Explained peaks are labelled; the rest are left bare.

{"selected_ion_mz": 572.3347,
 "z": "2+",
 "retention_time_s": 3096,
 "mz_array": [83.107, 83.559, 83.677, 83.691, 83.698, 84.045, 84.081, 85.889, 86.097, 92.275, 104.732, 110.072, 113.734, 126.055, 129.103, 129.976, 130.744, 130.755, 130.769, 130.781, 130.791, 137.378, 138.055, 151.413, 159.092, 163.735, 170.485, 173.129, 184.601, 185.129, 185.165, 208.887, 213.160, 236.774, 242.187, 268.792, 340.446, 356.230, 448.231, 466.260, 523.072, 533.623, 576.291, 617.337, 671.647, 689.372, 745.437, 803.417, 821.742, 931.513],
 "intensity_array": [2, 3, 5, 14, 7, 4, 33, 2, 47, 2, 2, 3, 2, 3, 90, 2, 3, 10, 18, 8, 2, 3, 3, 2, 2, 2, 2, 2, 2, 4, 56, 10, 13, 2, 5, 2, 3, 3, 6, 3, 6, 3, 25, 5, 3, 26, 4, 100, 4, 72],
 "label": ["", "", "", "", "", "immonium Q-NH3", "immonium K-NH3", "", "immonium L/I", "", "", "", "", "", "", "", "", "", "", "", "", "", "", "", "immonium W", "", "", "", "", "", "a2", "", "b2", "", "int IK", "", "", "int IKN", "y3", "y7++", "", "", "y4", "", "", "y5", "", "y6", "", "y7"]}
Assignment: VIKNLQSRW
Confidence: confident
PTMs: none | Calculated monoisotopic mass: 1142.6560 Da | Error: -1.0 ppm | Bonds covered: 5 of 8 | From protein: Telomere-associated protein RIF1 (RIF1, Q5UIP0) | Protein positions: 2455-2463 | Protein's organism: Homo sapiens

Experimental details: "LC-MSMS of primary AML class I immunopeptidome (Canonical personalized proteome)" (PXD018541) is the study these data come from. Taxon: Homo sapiens. Digestion protocol: none (no protease). The measurements were made on Q Exactive HF.